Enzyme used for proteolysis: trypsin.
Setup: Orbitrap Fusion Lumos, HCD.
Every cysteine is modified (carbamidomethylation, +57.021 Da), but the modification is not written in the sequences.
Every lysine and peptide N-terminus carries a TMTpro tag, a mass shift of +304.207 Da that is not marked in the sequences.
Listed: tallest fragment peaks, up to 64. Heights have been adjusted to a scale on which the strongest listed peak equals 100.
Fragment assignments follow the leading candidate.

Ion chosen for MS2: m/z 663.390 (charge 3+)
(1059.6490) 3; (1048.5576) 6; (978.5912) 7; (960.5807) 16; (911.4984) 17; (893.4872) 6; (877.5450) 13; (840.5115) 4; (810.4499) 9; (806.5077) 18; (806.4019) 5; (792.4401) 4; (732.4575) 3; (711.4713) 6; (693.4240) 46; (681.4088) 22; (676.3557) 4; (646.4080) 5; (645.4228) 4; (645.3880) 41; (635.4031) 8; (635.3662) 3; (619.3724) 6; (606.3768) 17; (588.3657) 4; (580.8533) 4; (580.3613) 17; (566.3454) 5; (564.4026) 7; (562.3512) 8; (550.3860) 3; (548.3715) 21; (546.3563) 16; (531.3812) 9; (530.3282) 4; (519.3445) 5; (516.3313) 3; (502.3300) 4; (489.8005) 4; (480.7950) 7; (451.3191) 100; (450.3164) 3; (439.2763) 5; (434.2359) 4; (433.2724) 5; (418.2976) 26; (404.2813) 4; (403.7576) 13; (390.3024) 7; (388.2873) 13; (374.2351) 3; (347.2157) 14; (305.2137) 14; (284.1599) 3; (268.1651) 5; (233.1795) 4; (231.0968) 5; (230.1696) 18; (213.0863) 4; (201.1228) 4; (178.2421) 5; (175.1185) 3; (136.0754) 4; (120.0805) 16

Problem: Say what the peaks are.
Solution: y1 (451.3191), y2 (580.3613), y3 (681.4088), y4 (810.4499), y5 (911.4984), b1 (433.2724), b2 (546.3563), b3 (693.4240), b4 (806.5077), b5 (877.5450), b6 (978.5912), y2-H2O (562.3512), y4-H2O (792.4401), y5-H2O (893.4872), b6-H2O (960.5807), b7-H2O (1059.6490), internal TV (201.1228), internal TE-H2O (213.0863), internal TE (231.0968), imm(F) (120.0805), cleaved tag (305.2137)

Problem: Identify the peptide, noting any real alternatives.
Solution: QLFIATVTETEK - 99%